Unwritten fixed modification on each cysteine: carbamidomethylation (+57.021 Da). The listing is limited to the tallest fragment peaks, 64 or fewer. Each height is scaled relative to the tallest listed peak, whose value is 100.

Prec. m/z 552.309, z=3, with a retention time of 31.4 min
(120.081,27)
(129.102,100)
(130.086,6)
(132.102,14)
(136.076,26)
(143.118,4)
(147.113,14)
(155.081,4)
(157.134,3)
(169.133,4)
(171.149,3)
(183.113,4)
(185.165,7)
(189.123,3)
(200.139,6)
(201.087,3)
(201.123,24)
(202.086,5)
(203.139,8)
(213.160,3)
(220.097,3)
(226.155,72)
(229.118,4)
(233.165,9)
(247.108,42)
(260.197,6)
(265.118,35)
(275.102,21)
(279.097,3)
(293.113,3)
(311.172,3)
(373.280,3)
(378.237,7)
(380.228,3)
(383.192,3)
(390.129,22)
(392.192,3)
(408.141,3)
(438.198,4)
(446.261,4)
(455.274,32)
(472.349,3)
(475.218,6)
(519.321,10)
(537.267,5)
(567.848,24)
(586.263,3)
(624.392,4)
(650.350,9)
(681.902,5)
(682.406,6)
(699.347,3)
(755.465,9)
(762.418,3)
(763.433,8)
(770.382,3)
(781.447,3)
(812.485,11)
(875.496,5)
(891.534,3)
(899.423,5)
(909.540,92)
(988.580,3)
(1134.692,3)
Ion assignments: nothing assigned
Putative peptide: no reliable match

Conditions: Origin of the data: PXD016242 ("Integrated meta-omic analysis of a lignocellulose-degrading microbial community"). Proteolytic enzyme: trypsin. Instrument: Q Exactive, HCD.